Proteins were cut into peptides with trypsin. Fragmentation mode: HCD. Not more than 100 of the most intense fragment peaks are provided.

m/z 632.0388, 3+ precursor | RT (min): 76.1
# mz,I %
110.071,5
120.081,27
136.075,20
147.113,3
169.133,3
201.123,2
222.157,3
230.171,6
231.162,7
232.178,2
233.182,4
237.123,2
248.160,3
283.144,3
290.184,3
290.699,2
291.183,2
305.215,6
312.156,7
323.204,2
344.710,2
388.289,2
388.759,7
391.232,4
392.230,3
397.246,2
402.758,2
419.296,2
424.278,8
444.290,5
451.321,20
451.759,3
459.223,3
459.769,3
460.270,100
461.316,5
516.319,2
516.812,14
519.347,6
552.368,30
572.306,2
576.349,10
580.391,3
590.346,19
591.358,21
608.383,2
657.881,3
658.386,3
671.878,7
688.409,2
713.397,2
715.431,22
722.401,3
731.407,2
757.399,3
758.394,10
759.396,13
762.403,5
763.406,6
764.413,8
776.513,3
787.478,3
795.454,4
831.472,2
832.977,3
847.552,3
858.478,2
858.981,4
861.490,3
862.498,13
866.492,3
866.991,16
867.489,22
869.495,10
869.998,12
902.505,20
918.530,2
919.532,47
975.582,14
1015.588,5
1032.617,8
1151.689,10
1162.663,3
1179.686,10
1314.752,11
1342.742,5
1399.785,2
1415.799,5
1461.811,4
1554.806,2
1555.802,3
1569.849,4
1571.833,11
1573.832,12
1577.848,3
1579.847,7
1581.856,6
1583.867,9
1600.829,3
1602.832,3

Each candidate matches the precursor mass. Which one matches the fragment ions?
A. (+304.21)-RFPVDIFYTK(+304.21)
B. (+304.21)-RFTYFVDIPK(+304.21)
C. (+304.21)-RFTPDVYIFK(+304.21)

A
Matched fragment ions of the b and y series: 18 for A, 5 for B and 5 for C.

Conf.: confident, 99%
Peak annotations:
120.081,immonium F
136.075,immonium Y
231.162,b1^2
305.215,tag ion
312.156,internal-PVD
344.710,b3-17^2
402.758,b4^2
451.321,y1
451.759,b5-17^2
459.223,internal-FPVD
460.270,b5^2
461.316,b1
516.812,b6^2
552.368,y2
572.306,internal-PVDIF
580.391,a2
590.346,b7^2
591.358,b2-17
608.383,b2
671.878,b8^2
688.409,b3-17
713.397,b9-18^2
715.431,y3
722.401,b9^2
787.478,b4-17
862.498,y4
902.505,b5-17
919.532,b5
975.582,y5
1015.588,b6-17
1032.617,b6
1151.689,a7
1162.663,b7-17
1179.686,b7
1314.752,a8
1342.742,b8
1415.799,y9-18